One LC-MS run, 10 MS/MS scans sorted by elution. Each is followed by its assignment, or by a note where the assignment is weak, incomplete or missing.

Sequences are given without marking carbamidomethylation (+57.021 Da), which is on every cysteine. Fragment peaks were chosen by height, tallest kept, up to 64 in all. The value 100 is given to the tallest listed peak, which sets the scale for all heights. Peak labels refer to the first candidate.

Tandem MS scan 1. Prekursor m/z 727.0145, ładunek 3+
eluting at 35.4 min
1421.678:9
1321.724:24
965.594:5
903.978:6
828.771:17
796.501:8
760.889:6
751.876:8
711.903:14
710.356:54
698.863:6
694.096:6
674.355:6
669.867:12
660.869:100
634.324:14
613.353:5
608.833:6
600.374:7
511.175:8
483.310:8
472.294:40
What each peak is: 472.29 y4; 600.37 y5; 660.87 y13-H3PO4^2; 751.88 y14-NH3^2; 796.50 y7
Rank 1: EQSSDLTPSGDVS[Phospho]PVKPLSR, 0.50; EQSSDLTPS[Phospho]GDVSPVKPLSR, 0.05; another sequence or form, 0.45
Positional isomers that this scan does not fully resolve.

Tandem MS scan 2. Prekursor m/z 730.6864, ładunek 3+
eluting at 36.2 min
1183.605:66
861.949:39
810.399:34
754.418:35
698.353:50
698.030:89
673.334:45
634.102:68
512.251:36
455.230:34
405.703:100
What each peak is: 405.70 b7^2; 455.23 b8^2; 512.25 b9^2; 673.33 b6; 698.03 prec-H3PO4^3; 754.42 y7-H3PO4; 810.40 b7; 1183.61 y11-H3PO4
Rank 1: RPGQSFHVNSEVNSVLS[Phospho]PR, 0.65; RPGQSFHVNSEVNS[Phospho]VLSPR, 0.20
Positional isomers that this scan does not fully resolve.

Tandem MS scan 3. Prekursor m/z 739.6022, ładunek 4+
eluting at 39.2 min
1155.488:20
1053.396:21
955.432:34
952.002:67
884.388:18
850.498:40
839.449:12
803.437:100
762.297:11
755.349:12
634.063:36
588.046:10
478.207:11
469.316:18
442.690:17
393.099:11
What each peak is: 442.69 b8-H3PO4^2; 469.32 y4; 478.21 b9-H3PO4^2; 755.35 b7-H3PO4; 803.44 y14^2; 850.50 y7; 884.39 b8-H3PO4; 952.00 y17^2; 955.43 b9-H3PO4; 1053.40 b9
Rank 1: TRQDGS[Phospho]QEAPEAPLSSELEPFHPKPK, 0.40; T[Phospho]RQDGSQEAPEAPLSSELEPFHPKPK, 0.15; another sequence or form, 0.45
Positional isomers that this scan does not fully resolve.

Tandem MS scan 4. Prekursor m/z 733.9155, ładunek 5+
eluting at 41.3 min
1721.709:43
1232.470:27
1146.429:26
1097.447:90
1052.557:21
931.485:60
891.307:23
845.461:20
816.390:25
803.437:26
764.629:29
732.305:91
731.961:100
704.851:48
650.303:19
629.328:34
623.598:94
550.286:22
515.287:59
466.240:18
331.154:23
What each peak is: 466.24 b9^2; 515.29 y4; 550.29 b5; 629.33 b6-H2O; 764.63 y20^3; 803.44 b8; 816.39 y7; 931.49 b9; 1097.45 y20-H3PO4^2; 1146.43 y20^2
Rank 1: MLPHAPGVQMQAIPEDAVHEDS[Phospho]GDEDGEDPDKR, 0.60; another sequence or form, 0.40

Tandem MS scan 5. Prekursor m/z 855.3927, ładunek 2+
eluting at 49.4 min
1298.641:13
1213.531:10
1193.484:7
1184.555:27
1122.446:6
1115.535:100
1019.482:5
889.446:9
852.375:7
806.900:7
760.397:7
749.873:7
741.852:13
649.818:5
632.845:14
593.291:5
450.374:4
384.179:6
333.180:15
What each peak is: 749.87 y13-H3PO4^2; 760.40 y6; 889.45 y7; 1115.54 y9; 1184.56 y10-H3PO4
Rank 1: ISNLS[Phospho]PEEEQGLWK, 0.85; another sequence or form, 0.15

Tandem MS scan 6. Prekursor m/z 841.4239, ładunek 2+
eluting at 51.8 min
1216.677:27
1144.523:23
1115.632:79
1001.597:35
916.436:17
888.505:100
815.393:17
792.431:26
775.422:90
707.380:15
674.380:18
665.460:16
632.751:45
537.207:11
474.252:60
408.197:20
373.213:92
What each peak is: 373.21 y3; 474.25 y4; 674.38 y6; 707.38 y13-H3PO4^2; 775.42 y7; 792.43 prec-H3PO4^2; 888.51 y8; 1001.60 y9; 1115.63 y10; 1216.68 y11
Rank 1: GIS[Phospho]QTNLITTVTPEK, 0.99

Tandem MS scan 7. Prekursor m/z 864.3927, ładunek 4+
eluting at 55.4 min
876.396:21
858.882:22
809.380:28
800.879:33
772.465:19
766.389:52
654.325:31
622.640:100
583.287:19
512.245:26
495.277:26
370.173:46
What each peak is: 370.17 b4; 512.25 b6; 583.29 b7; 654.33 b8; 809.38 y18-H3PO4^2
Rank 1: [Acetyl]-AAQGAAAAVAAGTSGVAGEGEPGPGENAAAEGTAPS[Phospho]PGR, 0.40; [Acetyl]-AAQGAAAAVAAGTSGVAGEGEPGPGENAAAEGT[Phospho]APSPGR, 0.20; another sequence or form, 0.40
Positional isomers that this scan does not fully resolve.

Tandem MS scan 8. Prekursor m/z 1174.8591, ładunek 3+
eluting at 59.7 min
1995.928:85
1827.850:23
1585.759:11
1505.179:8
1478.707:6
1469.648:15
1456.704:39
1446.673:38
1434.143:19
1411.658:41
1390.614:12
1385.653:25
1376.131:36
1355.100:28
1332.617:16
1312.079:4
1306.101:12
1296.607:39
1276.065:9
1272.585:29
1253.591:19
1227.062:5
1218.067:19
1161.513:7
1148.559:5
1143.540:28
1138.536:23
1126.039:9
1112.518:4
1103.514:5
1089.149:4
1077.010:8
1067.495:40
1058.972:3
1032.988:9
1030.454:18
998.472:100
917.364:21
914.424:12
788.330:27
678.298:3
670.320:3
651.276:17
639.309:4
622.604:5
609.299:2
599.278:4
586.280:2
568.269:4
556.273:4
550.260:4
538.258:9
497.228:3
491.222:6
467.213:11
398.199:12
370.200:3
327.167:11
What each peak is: 327.17 internal APSA; 497.23 b6-H2O; 568.27 b7-H2O; 586.28 b7; 639.31 b8-H2O; 651.28 y5; 788.33 y6; 914.42 y17^2; 917.36 y7; 998.47 y19^2; 1030.45 y8; 1032.99 y20-H3PO4^2; 1143.54 y9; 1272.59 y10; 1385.65 y11; 1456.70 y12; 1585.76 y13; 1827.85 y17; 1995.93 y19
Rank 1: STAPSAAASASASAAASS[Phospho]PAGGGAEALELLEHCGVCR, 0.80; another sequence or form, 0.20

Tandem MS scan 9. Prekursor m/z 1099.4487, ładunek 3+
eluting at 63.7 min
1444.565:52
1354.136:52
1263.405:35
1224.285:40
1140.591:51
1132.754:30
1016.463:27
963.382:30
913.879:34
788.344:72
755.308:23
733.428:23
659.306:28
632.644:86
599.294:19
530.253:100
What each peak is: 530.25 y4; 659.31 y5; 788.34 y6; 913.88 y15-H3PO4^2; 1016.46 y8
Rank 1: YQDEVFGGFVTEPQEES[Phospho]EEEVEEPEER, 0.60; another sequence or form, 0.40

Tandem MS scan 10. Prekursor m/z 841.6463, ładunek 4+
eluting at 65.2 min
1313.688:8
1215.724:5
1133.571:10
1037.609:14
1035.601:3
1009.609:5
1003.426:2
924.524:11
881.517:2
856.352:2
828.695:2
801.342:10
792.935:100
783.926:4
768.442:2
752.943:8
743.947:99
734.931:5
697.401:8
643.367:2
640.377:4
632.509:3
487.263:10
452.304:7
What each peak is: 487.26 y5; 640.38 b6; 697.40 b7; 783.93 b15^2; 856.35 y8; 924.52 b9; 1003.43 y9; 1009.61 a10; 1037.61 b10
Rank 1: RVVLGDGVQLPPGDYSTT[Phospho]PGGTLFSTT[Phospho]PGGTR, 0.35; RVVLGDGVQLPPGDYS[Phospho]TTPGGTLFSTT[Phospho]PGGTR, 0.10; RVVLGDGVQLPPGDYST[Phospho]TPGGTLFSTT[Phospho]PGGTR, 0.10; RVVLGDGVQLPPGDYSTTPGGT[Phospho]LFSTT[Phospho]PGGTR, 0.05; another sequence or form, 0.40
Positional isomers that this scan does not fully resolve.

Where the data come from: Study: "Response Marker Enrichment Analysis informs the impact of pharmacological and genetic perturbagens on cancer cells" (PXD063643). The material is from Homo sapiens. This study builds and validates an enrichment method, Response Marker Enrichment Analysis, for inferring the effects of drugs on cancer cells from proteomics data. In this phosphoproteomics set, three acute myeloid leukaemia cell lines (P31/FUJ, MV4-11, HL-60) were treated with cytarabine for 2, 6 or 24 hours or left as controls, in triplicate, to build compound activity marker signatures. enzyme=trypsin. Which instrument? Q Exactive.